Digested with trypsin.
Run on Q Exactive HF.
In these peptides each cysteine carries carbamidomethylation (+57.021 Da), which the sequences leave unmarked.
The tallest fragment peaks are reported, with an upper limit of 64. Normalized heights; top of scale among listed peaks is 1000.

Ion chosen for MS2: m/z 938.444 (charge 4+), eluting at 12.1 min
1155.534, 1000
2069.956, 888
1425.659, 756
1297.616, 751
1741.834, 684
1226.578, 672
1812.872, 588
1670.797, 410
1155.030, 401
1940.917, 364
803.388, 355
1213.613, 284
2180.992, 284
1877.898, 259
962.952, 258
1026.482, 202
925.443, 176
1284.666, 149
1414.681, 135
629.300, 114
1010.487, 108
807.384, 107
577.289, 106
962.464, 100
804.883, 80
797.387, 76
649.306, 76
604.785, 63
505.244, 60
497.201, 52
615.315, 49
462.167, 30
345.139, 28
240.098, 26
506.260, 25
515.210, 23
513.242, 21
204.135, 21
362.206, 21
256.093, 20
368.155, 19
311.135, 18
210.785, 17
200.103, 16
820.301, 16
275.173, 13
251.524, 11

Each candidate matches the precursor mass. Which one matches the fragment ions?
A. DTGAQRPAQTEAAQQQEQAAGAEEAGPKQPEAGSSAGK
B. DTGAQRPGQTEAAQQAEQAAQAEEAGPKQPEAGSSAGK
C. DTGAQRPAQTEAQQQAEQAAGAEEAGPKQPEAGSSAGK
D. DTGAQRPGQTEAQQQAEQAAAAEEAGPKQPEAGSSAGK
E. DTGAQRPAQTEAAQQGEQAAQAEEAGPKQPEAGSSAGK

Answer: A
A count of matched b and y ions gives 24 for A, 13 for B, 21 for C, 12 for D and 21 for E.

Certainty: almost certain
Fragment ions: 1155.534 -> b11, 2069.956 -> y22, 1425.659 -> b14, 1297.616 -> b13, 1741.834 -> y19, 1226.578 -> b12, 1812.872 -> y20, 1670.797 -> y18, 1155.030 -> y24-NH3²⁺, 1940.917 -> y21, 803.388 -> y9, 1213.613 -> y13, 2180.992 -> y23-NH3, 1026.482 -> b10, 925.443 -> b9, 1284.666 -> y14, 629.300 -> b6, 807.384 -> y17²⁺, 577.289 -> y7, 962.464 -> y21-NH3²⁺, 797.387 -> b8, 649.306 -> b13²⁺, 604.785 -> b12-H2O²⁺, 505.244 -> b10-NH3²⁺, 345.139 -> b4, 506.260 -> y6, 204.135 -> y2, 362.206 -> y4, 256.093 -> b3-H2O, 200.103 -> internal-AQ, 275.173 -> y3